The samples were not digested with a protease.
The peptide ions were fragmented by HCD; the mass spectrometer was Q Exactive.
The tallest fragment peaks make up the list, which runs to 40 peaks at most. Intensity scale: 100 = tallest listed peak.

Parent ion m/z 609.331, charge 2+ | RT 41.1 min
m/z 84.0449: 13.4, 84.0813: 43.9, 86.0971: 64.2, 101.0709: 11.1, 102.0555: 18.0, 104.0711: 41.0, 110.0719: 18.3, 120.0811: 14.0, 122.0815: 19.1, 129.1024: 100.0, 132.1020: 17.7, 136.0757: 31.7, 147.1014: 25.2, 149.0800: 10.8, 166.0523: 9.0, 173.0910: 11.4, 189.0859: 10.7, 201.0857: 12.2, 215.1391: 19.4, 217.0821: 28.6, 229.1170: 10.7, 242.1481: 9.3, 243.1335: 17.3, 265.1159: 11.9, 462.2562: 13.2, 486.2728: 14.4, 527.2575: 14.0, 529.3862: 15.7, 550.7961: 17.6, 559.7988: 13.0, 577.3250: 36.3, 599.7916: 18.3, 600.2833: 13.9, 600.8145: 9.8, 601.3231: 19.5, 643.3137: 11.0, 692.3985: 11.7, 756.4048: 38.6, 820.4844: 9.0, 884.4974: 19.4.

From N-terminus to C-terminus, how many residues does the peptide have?
Length: 10 residues.

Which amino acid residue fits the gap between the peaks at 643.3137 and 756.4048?
Spacing 113.0911 -> leucine or isoleucine (L/I), residue mass 113.0841.

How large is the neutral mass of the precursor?
The value is 1216.647 Da, the product of (m/z − 1.00728) and 2.

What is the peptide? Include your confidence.
REM(ox)PLLKSEV
ID confidence: 0.99

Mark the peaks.
| m/z | ion |
|---|---|
| 84.0449 | E-H2O immonium |
| 84.0813 | K-NH3 immonium |
| 86.0971 | L/I immonium |
| 102.0555 | E immonium |
| 229.1170 | y2-H2O |
| 462.2562 | y4 |
| 486.2728 | b8^2+ |
| 550.7961 | b9^2+ |
| 600.8145 | parent-NH3^2+ |
| 643.3137 | b5 |
| 756.4048 | b6 |
| 884.4974 | b7 |

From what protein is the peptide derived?
Exosome complex component 10 (EXOSC10, Q01780), residues 577 to 586.

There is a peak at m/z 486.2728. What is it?
The signal at m/z 486.2728 corresponds to b8^2+, namely the first 8 residues (REMPLLKS), charge 2+.